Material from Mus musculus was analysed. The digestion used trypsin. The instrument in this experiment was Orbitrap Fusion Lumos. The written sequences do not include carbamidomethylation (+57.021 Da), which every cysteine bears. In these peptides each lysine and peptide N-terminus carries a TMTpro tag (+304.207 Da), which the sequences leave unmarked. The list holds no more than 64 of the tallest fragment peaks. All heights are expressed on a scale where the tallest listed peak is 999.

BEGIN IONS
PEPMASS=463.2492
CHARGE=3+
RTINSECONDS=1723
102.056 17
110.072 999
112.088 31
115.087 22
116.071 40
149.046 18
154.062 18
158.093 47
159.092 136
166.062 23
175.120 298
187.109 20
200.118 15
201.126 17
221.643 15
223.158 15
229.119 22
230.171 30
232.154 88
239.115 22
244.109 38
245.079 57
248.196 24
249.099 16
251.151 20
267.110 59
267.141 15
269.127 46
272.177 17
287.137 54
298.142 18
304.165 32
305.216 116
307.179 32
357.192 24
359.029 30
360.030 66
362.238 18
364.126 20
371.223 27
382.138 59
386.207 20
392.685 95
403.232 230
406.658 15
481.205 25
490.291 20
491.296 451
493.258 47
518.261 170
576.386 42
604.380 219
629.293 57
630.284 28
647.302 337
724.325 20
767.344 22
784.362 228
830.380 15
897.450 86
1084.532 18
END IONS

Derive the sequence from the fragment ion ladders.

With a charge of 3+, the precursor at m/z 463.2492 amounts to 1386.726 Da as a neutral molecule.

In the y series, reading runs from the C-terminus and begins at water plus a proton (19.018):
y1 175.120: +156.102 = R
y2 304.165: +129.045 = E
y3 403.232: +99.067 = V
y4 518.261: +115.029 = D
y5 647.302: +129.041 = E
y6 784.362: +137.060 = H
y7 897.450: +113.088 = L/I
From the last y ion to the intact peptide (MH+): 490.28 = W with the terminal +304.21

b series, N-terminal end first, starting from the mass of a proton (1.007):
b1 491.296: +490.289 = W with the terminal +304.21
b2 604.380: +113.084 = L/I

Assigned peptide WIHEDVER, theoretical mass 1386.722 Da. The ladders do not distinguish L from I.

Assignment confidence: confident, 99%
Ion assignments:
y1: 175.120
y2: 304.165
y3: 403.232
y4: 518.261
y5: 647.302
y6: 784.362
y6^2: 392.685
y7: 897.450
b1: 491.296
b2: 604.380
b3^2: 371.223
b5^2: 493.258
y1-17: 158.093
y2-17: 287.137
y3-17: 386.207
y5-18: 629.293
a2: 576.386
internal VE-28: 201.126
internal IH-28: 223.158
internal VE: 229.119
internal HE-28: 239.115
internal ED: 245.079
internal HE-18: 249.099
internal IH: 251.151
internal HE: 267.110
internal HED-18: 364.126
internal HED: 382.138
internal HEDV: 481.205
Imm-E: 102.056
Imm-H: 110.072
Imm-R-17: 112.088
Imm-W: 159.092
whole tag: 305.216